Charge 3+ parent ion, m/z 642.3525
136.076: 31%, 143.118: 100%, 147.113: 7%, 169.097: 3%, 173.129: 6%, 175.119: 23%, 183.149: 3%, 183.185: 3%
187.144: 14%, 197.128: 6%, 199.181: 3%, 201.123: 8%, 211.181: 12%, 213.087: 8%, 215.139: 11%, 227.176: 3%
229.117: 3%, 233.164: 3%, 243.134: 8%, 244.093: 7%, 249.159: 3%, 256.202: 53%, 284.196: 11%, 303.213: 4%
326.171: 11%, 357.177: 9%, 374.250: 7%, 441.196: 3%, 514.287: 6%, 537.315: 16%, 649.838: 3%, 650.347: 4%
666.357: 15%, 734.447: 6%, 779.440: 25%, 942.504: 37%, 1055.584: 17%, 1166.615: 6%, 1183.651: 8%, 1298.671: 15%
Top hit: (+57.02)-LLETIDQLYLEYAKR (likely)
Assigned peaks:
136.076 → imm. Y
143.118 → a1
175.119 → y1
187.144 → internal-TI-CO
197.128 → internal-TI-H2O
201.123 → internal-ID-CO
215.139 → internal-TI
229.117 → internal-ID
243.134 → internal-LE
244.093 → internal-DQ
256.202 → a2
284.196 → b2
303.213 → y2
357.177 → internal-IDQ
374.250 → y3
514.287 → b4
537.315 → y4
649.838 → y10^2
666.357 → y5
779.440 → y6
942.504 → y7
1055.584 → y8
1166.615 → y9-NH3
1183.651 → y9
1298.671 → y10

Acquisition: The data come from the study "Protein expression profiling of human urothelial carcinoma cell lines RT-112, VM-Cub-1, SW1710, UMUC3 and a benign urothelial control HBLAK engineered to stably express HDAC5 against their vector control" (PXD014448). Sample organism: Homo sapiens. Recorded for this sample: strain: HBLAK; material: cultured cells; genotype: empty vector control; health: benign urothelial; medium: CnT-Prime epithelial culture medium. Proteins were subjected to digestion with trypsin. Fragment spectra were generated by HCD and measured on Q Exactive.